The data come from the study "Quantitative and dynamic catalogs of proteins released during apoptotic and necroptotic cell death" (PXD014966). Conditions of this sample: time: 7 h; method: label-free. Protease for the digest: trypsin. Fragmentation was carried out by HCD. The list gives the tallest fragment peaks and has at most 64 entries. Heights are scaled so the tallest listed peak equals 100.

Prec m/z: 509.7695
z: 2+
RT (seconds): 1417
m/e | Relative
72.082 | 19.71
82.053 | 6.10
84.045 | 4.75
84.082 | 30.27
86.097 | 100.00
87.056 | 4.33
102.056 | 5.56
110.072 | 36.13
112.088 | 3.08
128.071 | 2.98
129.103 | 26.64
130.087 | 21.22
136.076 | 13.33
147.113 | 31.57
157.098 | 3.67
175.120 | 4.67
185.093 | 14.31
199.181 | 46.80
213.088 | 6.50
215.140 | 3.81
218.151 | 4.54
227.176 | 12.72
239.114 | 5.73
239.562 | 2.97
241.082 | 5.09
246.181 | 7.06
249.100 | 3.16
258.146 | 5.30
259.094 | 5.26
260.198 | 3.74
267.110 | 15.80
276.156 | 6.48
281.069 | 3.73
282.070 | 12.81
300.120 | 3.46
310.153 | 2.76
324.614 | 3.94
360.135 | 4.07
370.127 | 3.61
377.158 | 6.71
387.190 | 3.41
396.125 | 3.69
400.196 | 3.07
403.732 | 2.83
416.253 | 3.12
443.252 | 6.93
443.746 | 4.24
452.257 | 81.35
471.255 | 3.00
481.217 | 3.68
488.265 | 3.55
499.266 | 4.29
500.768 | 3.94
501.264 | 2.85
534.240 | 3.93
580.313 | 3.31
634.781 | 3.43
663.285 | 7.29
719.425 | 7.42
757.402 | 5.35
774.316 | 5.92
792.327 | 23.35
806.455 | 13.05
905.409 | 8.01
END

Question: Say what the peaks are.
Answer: 147.113 -> y1, 218.151 -> y2, 416.253 -> y4, 719.425 -> y6, 806.455 -> y7, 403.732 -> y7(2+), 452.257 -> y8(2+), 213.088 -> b2, 300.120 -> b3, 129.103 -> y1-H2O, 130.087 -> y1-NH3, 443.252 -> y8-H2O(2+), 443.746 -> y8-NH3(2+), 185.093 -> a2, 500.768 -> p-H2O(2+), 501.264 -> p-NH3(2+), 488.265 -> int PSFR, 84.082 -> imm. K-NH3, 112.088 -> imm. R-NH3

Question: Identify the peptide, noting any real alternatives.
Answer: DPSFRPTAK
Assignment confidence: confident, 99%
Likely co-fragmented peptide: LIEEEEEK/2 at m/z 509.75, with 227.176 -> b2, 276.156 -> y2, 534.240 -> y4, 663.285 -> y5, 792.327 -> y6, 905.409 -> y7